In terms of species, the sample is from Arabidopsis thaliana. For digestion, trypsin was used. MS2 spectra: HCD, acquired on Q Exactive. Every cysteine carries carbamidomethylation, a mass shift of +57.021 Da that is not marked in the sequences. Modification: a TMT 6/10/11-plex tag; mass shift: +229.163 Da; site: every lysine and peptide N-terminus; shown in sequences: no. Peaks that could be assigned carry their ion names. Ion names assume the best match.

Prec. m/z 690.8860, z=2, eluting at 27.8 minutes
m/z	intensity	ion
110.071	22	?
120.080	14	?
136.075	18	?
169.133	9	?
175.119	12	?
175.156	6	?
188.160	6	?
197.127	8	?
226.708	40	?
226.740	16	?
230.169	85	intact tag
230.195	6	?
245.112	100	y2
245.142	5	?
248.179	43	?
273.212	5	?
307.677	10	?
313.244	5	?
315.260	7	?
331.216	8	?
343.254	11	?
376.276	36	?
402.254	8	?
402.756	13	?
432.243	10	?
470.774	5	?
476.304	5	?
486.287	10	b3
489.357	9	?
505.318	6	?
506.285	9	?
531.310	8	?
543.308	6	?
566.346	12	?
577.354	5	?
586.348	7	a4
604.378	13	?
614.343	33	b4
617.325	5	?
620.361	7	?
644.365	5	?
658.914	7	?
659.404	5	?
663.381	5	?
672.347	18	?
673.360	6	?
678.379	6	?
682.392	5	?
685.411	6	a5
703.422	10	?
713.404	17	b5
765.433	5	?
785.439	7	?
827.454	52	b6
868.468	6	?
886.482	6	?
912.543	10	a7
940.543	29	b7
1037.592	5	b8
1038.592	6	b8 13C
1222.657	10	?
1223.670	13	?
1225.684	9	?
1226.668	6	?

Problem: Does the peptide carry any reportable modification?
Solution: No modifications to list.

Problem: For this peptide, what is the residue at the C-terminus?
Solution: Glutamate, E.

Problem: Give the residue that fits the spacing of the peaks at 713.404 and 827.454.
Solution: The spacing of 114.050 matches asparagine (N), whose residue mass is 114.043.

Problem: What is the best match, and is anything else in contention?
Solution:
#1 GAQQVNLPVPE (confidence 99%)